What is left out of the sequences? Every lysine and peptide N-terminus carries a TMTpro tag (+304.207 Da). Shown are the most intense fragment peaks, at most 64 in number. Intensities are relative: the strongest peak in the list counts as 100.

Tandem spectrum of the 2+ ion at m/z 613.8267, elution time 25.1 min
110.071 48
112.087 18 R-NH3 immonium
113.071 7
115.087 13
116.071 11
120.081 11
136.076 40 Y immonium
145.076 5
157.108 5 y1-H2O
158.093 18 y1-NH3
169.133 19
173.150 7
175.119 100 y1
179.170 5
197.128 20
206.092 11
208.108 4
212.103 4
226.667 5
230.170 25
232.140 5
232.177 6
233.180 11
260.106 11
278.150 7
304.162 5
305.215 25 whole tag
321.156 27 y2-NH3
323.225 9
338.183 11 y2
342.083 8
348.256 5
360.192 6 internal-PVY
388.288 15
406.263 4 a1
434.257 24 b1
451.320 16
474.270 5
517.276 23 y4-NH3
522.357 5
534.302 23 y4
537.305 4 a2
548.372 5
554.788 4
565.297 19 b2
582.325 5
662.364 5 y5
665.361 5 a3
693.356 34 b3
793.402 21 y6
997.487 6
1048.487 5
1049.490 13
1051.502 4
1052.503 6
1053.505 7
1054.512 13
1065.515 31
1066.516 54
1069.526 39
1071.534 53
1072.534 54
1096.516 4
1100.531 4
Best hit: EMQPVYR (0.99)
PTMs: only the fixed ones
Formula: C48[13C]7H88N12[15N]2O15S
Theoretical neutral mass: 1225.6450 Da
Intensity explained: 40%
Bond coverage: 5 of 6
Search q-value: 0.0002

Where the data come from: Sampled organism(s): Homo sapiens. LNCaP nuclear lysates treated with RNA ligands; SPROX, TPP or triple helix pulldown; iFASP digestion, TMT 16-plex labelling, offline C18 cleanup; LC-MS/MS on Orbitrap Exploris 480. Conditions of this sample: strain: LNCaP; material: nuclear lysate. Proteins were cut into peptides with trypsin. For these measurements the instrument was Orbitrap Exploris 480 and fragmentation was done by HCD.